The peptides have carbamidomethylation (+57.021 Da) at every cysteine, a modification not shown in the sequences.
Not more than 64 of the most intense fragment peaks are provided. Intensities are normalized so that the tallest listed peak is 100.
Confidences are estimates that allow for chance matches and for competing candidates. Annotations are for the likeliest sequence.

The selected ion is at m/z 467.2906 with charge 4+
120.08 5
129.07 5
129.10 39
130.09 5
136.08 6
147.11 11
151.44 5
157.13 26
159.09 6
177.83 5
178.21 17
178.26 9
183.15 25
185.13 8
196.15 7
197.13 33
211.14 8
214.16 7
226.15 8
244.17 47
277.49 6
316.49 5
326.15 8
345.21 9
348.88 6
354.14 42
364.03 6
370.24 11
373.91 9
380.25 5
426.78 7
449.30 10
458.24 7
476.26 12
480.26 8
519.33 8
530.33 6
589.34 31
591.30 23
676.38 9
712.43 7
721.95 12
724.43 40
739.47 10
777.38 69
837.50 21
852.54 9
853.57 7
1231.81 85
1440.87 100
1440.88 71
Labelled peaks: y1 +K at 147.11, y2 +P at 244.17, y3 +T at 345.21, y5 +LM at 589.34, y12 at 1440.88, y1-H2O at 129.10, y1-NH3 at 130.09, y2-H2O at 226.15, y4-H2O at 458.24, y12-NH3++ at 712.43, a2 at 214.16, internal PFRKPL at 739.47, F immonium at 120.08
Best match: QIALPFRKPLILMTPK
Match probability: 90%
Theoretical neutral mass: 1865.1325 Da | Share of listed intensity explained: 27% | Stretches of unproven order: Q1-L4, P5-I11, L12-M13

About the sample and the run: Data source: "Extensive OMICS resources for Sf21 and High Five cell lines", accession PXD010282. Species listed for the study: Spodoptera frugiperda and Trichoplusia ni. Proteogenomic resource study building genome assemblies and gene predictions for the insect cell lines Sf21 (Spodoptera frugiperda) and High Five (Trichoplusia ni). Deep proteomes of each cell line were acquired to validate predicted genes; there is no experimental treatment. Digestion: trypsin. Note that fragments of known charge are reported as if singly charged.